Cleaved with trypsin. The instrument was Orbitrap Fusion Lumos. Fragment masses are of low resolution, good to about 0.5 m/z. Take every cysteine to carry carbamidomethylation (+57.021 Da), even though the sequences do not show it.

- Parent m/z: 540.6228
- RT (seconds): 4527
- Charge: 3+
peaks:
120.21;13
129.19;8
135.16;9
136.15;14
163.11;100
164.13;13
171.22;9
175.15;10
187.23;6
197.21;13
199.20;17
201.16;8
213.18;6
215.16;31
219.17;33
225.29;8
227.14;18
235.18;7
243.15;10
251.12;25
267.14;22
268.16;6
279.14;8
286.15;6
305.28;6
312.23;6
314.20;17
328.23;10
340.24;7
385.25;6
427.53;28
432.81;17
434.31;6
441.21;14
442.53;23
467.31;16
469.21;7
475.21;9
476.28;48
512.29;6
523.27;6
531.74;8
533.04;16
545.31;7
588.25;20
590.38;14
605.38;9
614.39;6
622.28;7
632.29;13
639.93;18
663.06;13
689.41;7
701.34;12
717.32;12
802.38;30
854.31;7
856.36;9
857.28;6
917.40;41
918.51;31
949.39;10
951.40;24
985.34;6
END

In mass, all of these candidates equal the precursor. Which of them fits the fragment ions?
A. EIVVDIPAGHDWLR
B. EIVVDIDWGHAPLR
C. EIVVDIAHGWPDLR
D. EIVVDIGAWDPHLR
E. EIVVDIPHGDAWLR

Candidate E, EIVVDIPHGDAWLR. b and y ions with a match: 11 for A, 10 for B, 11 for C, 10 for D and 13 for E.

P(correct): 99%
Assigned peaks: 175.15 = y1, 215.16 = a2, 243.15 = b2, 314.20 = a3, 441.21 = b4, 476.28 = y8^2, 533.04 = y9^2, 545.31 = y4, 590.38 = y10^2, 639.93 = y11^2, 689.41 = y12^2, 717.32 = y6, 854.31 = y7, 951.40 = y8